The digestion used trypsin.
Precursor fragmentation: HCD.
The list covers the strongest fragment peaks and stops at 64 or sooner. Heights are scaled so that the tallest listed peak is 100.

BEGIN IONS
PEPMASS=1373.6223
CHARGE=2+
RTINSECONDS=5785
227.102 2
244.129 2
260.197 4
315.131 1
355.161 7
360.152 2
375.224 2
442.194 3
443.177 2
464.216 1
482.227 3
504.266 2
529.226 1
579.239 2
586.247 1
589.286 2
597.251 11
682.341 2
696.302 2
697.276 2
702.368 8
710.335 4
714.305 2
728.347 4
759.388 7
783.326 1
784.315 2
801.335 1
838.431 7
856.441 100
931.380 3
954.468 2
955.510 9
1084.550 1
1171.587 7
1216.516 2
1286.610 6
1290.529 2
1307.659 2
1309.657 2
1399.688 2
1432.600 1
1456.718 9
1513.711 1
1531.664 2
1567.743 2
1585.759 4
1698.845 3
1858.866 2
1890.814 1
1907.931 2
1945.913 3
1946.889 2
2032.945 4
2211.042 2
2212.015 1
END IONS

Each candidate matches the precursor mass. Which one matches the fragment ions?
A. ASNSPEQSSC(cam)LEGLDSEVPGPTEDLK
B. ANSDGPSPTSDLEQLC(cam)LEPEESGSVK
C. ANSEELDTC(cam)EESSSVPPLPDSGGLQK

Answer: A
Matching the b and y ions to the spectrum gives 23 for A, 0 for B and 0 for C.

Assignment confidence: almost certain, 99%
Marked peaks: internal PE (227.102), y2 (260.197), internal PEQ (355.161), b4 (360.152), y3 (375.224), internal SPEQ (442.194), internal PTED (443.177), internal PGPTE (482.227), y4 (504.266), internal PEQSS (529.226), b6 (586.247), internal PGPTED (597.251), b7-H2O (696.302), b7-NH3 (697.276), y6 (702.368), b7 (714.305), y7 (759.388), b8-H2O (783.326), b8-NH3 (784.315), b8 (801.335), y8-H2O (838.431), y8 (856.441), y9 (955.510), y10 (1084.550), y11 (1171.587), y12 (1286.610), b12 (1290.529), y13 (1399.688), y14 (1456.718), y15-H2O (1567.743), y15 (1585.759), y16 (1698.845), y17 (1858.866), b18 (1890.814), y18 (1945.913), y19 (2032.945)